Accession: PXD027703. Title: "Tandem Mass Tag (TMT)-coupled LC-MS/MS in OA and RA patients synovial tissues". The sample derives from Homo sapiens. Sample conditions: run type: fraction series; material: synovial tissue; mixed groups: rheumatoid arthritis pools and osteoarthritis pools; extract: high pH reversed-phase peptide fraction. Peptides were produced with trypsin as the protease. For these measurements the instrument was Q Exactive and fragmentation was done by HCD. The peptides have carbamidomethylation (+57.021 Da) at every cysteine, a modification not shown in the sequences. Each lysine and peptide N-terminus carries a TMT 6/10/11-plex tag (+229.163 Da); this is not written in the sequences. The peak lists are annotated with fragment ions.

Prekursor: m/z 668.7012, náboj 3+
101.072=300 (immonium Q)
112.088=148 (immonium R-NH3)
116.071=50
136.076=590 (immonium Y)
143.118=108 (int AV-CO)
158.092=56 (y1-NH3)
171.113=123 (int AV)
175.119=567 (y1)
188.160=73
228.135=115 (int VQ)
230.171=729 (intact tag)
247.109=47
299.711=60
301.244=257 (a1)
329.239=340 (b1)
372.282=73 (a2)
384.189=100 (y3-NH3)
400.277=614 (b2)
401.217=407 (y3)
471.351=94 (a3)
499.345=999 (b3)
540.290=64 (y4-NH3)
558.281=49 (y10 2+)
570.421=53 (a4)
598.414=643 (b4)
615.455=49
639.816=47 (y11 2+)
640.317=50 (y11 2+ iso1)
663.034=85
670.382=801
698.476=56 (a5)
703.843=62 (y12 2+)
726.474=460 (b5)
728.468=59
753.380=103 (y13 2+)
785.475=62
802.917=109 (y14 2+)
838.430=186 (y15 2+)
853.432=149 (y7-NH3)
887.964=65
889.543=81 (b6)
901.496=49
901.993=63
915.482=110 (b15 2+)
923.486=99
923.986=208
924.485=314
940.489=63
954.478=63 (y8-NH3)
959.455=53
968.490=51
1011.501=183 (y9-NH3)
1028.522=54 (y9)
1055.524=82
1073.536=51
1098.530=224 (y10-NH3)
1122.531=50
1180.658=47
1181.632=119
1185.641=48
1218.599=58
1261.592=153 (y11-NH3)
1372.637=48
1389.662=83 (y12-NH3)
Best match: VAVVQYSGTGQQRPER
Estimated probability: 99%
Modifications: only the fixed ones
Matched intensity: 76%
Protein: Collagen alpha-1(VI) chain (COL6A1, P12109)
Protein positions: 873-888
Species: Homo sapiens
Neutral mass: 2003.082 Da
Order taken from the database: G8-R13, P14-E15